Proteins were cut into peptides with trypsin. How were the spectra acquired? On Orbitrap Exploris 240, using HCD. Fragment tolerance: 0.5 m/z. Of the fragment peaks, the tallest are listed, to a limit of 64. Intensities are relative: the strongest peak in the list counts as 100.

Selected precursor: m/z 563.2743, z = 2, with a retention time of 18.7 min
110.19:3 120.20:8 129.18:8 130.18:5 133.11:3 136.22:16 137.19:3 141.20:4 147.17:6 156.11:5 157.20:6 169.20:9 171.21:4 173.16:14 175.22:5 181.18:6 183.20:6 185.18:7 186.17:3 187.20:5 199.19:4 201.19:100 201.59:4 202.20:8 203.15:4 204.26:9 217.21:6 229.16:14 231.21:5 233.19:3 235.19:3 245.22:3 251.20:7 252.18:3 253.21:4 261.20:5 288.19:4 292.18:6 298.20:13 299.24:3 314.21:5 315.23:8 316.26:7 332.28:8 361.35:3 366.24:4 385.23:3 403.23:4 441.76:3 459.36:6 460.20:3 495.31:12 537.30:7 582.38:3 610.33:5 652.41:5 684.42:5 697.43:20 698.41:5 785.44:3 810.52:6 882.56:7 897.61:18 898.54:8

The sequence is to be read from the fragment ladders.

The precursor m/z of 563.2743 at charge 2+ translates to a neutral mass of 1124.534 Da.

y ladder (C-terminus first), start = water + proton (19.018):
y1 147.17: +128.15 = K/Q
y2 204.26: +57.09 = G
y3 332.28: +128.02 = K/Q
y4 495.31: +163.03 = Y
y5 610.33: +115.02 = D
y6 697.43: +87.10 = S
y7 810.52: +113.09 = L/I
y8 897.61: +87.09 = S
Remaining mass between the last y ion and MH+: 227.93 = possibly D + L/I, or E + V, or M + P, or N + N (order not shown)

The steps fix {227.93}SLSDY(K/Q)G(K/Q), where a mass stands for residues that they leave open. Leu and Ile weigh the same, so both are written L.

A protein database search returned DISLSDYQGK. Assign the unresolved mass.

227.93: DI, 228.111 by calculation
Its calculated mass is 1124.535 Da, and the precursor gives 1124.534.

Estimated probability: 0.99
Peak assignments: 147.17 [y(1)], 204.26 [y(2)], 332.28 [y(3)], 495.31 [y(4)], 610.33 [y(5)], 697.43 [y(6)], 810.52 [y(7)], 897.61 [y(8)], 229.16 [b(2)], 129.18 [y(1)-H2O], 187.20 [y(2)-NH3], 315.23 [y(3)-NH3], 298.20 [b(3)-H2O], 201.19 [a(2)], 288.19 [a(3)], 136.22 [Imm-Y], 698.41 [y(6) M+1], 898.54 [y(8) M+1]